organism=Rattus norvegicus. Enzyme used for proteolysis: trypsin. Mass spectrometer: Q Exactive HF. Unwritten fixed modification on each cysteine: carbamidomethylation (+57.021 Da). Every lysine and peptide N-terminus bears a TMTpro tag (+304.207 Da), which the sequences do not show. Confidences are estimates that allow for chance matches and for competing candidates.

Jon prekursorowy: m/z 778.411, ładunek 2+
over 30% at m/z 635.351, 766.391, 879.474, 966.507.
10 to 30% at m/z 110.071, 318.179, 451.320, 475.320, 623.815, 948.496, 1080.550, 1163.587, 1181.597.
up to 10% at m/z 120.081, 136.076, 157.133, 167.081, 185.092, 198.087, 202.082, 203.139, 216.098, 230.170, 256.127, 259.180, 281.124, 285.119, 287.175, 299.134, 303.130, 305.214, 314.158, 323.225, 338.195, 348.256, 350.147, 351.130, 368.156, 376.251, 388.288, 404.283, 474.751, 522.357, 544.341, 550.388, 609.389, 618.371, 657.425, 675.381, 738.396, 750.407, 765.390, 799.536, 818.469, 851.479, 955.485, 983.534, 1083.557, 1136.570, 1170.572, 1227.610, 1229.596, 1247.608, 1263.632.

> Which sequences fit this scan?
AVCMLSNTTAIA
Match probability: 99%

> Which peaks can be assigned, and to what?
198.09 = int NT-H2O, 202.08 = int SN, 203.14 = y2, 216.10 = int NT, 285.12 = int SNT-H2O, 303.13 = int SNT, 305.21 = whole tag, 348.26 = a1, 376.25 = b1, 475.32 = b2, 635.35 = b3, 738.40 = a4, 766.39 = b4, 851.48 = a5, 879.47 = b5, 948.50 = b6-H2O, 966.51 = b6, 1080.55 = b7, 1163.59 = b8-H2O, 1181.60 = b8

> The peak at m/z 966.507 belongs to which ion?
It is b6 at m/z 966.507: the first 6 residues (AVCMLS), charge 1+.

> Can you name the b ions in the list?
b1, b2, b3, b4, b5, b6, b7 and b8.

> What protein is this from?
Tubulin alpha-8 chain (Tuba8, Q6AY56), residues 374 to 385 (shared; other genes: 8).

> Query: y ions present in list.
y2.